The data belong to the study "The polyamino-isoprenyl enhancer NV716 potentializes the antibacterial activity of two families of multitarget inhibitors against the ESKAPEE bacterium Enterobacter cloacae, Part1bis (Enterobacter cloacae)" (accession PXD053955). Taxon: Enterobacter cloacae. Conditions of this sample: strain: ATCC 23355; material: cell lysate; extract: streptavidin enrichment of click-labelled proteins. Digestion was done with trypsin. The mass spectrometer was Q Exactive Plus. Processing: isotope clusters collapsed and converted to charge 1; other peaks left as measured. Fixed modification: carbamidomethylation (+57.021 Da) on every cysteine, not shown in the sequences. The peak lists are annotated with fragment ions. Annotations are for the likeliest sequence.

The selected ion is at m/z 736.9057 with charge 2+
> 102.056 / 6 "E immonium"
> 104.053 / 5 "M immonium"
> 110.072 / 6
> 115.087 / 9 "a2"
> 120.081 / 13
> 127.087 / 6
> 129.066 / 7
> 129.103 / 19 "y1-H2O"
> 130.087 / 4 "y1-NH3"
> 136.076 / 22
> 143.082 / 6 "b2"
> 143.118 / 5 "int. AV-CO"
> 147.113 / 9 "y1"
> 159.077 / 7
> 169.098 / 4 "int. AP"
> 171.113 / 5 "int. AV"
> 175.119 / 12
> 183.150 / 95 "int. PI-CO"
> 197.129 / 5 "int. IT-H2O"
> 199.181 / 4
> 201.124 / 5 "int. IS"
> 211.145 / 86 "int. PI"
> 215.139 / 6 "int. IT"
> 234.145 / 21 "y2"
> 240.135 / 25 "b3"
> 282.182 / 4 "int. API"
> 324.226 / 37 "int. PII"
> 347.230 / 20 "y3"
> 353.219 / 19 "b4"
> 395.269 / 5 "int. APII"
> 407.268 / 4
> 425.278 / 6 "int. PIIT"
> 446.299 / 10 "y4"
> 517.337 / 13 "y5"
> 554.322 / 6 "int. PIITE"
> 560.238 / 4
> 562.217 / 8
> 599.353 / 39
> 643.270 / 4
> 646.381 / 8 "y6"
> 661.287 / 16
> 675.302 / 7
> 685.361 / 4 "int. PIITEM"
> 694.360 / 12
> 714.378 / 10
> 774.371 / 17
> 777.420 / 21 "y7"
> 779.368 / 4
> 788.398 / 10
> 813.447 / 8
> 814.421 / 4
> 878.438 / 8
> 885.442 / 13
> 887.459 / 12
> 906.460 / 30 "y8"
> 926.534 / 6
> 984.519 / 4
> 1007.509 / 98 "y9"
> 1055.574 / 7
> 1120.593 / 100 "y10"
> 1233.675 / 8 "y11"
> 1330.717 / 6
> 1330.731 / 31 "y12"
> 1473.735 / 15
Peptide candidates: {"AAPIITEMEAVISK": "99%"}
Chemical formula: C65H113N15O21S; Intensity explained: 72%; Backbone bonds with an ion: 12 of 13; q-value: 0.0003; Protein: Transcriptional regulator SlyA (slyA, A0A7H8UHM2); Species: Enterobacter cloacae; Observed mass: 1471.797 Da; Order not fixed by the main ion series: none